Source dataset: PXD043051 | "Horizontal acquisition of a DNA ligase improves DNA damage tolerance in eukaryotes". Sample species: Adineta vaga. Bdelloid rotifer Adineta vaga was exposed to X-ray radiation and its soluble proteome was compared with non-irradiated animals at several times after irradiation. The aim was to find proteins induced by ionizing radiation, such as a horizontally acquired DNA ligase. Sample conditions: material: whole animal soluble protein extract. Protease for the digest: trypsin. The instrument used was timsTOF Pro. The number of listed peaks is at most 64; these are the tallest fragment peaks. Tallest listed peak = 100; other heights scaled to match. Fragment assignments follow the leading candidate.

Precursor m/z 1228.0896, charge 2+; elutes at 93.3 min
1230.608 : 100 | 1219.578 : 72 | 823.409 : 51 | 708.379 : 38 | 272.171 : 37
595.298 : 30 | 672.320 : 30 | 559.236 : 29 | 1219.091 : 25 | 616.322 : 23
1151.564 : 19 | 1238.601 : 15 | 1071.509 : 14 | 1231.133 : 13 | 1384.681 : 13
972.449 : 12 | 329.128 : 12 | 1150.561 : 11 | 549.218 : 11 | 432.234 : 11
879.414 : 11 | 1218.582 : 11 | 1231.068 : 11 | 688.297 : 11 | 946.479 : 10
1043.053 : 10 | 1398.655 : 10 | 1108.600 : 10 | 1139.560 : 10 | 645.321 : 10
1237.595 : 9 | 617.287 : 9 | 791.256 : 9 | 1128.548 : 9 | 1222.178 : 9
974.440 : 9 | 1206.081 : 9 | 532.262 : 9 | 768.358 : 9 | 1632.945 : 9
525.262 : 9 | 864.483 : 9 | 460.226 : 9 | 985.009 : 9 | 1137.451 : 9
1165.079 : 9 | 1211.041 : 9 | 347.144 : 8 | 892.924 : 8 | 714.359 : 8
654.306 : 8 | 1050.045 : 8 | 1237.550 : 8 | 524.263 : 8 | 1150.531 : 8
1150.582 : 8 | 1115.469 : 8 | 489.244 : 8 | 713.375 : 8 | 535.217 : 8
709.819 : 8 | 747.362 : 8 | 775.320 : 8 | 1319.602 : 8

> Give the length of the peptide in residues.
Residue count: 22.

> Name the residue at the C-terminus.
R = arginine.

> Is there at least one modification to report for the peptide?
No.

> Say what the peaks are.
272.171 (y2), 524.263 (y4), 559.236 (b6), 595.298 (y5), 654.306 (b7-H2O), 672.320 (b7), 708.379 (y6), 768.358 (b8-H2O), 823.409 (y7), 972.449 (b9), 1071.509 (b10), 1150.561 (y10), 1218.582 (b11), 1219.091 (p-H2O^2), 1219.578 (p-NH3^2), 1237.595 (y11), 1384.681 (y12)

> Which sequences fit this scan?
EATADALNWVFSPMVDIAHDPR
Reliability: 0.95

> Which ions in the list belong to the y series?
y2, y4, y5, y6, y7, y10, y11 and y12.

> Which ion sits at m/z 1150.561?
m/z 1150.561: y10, the last 10 residues (PMVDIAHDPR), charge 1+.